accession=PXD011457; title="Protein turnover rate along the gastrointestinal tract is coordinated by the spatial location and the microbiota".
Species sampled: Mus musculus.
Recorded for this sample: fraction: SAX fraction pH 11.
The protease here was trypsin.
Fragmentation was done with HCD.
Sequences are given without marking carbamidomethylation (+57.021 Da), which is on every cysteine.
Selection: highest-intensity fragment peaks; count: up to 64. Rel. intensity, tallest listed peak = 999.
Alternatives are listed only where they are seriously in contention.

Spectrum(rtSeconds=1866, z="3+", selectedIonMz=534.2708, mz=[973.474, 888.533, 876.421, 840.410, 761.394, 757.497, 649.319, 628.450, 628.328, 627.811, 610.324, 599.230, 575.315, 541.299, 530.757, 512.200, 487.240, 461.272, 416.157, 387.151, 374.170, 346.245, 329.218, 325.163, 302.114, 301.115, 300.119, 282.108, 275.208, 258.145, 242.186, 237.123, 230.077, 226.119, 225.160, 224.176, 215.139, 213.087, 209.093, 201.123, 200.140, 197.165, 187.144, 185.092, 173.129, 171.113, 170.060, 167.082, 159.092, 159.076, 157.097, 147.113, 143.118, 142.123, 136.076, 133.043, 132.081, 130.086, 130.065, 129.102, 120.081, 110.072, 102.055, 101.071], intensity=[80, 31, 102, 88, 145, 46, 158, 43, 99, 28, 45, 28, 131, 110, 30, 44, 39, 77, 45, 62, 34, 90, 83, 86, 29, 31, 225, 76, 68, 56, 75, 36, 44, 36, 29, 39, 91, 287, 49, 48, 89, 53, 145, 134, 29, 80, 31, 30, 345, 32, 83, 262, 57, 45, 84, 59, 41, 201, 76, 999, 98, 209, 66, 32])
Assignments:
- y1-H2O, 129.102
- y1-NH3, 130.086
- y1, 147.113
- W immonium, 159.092
- b2-H2O, 224.176
- b2-NH3, 225.160
- b2, 242.186
- y2, 275.208
- SPD-H2O internal, 282.108
- SPD internal, 300.119
- NDA internal, 301.115
- b3, 329.218
- y3, 346.245
- SPDS internal, 387.151
- DWN internal, 416.157
- y4, 461.272
- y8 2+, 487.240
- PDSPD internal, 512.200
- y9 2+, 530.757
- b5, 541.299
- y5, 575.315
- b6-H2O, 610.324
- b6, 628.328
- y6, 761.394
- b8, 840.410
- y7, 876.421
- y8, 973.474
Best hit: KLSPDSPDWNDAKK [very strong, 99%]
Error: +0.8 ppm | Bond coverage: 11 of 13 | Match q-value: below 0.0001 | Protein match: FYVE, RhoGEF and PH domain-containing protein 4 (Fgd4, Q91ZT5) | Position in protein: 365-378 | Stretches of unproven order: K1-L2, P4-D5